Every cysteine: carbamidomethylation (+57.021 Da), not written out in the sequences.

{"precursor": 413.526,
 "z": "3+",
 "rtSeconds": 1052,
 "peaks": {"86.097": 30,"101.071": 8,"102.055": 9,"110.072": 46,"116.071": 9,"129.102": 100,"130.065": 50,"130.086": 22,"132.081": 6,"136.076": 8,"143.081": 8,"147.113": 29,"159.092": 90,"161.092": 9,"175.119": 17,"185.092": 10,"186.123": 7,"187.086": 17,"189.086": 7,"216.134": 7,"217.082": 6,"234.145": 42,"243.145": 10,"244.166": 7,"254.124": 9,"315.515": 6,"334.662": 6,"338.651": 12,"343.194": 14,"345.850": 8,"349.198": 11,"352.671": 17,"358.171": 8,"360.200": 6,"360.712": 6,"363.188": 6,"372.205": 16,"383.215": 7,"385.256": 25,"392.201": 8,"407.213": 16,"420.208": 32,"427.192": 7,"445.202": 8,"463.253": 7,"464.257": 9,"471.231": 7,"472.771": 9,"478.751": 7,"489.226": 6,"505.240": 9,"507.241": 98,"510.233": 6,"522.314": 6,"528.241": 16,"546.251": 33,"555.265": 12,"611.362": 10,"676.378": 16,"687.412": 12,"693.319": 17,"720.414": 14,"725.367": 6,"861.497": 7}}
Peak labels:
* 129.102 = y1-H2O
* 507.241 = y5
* 159.092 = imm W
* 234.145 = y2
* 546.251 = b6
* 420.208 = y4
* 147.113 = y1
* 130.086 = y1-NH3
* 693.319 = y6
* 528.241 = b6-H2O
* 338.651 = y6-NH3++
* 243.145 = b3
* 161.092 = int ST-CO
* 254.124 = y5++
* 102.055 = imm E
* 358.171 = b4
* 445.202 = b5
* 216.134 = y2-H2O
* 186.123 = int GK
* 189.086 = int ST
* 427.192 = b5-H2O
* 489.226 = y5-H2O
* 363.188 = y3
* 217.082 = int ES
Likeliest peptide: GGKN[+0.9840]STWSGESK
Reliability: 98%
Other possibilities: none close
Modifications: deamidation on N4
Formula: C51H79N15O21
Matched intensity: 54%
Bond coverage: 9 of 11
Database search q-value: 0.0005
Measured neutral mass: 1237.556 Da
Order not fixed by the main ion series: G1-K3

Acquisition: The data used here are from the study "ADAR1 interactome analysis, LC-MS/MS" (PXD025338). Species sampled: Homo sapiens. The sample: strain: HEK-293T; material: cells. For digestion, trypsin was used. The mass spectrometer used was Q Exactive, with HCD as the fragmentation method.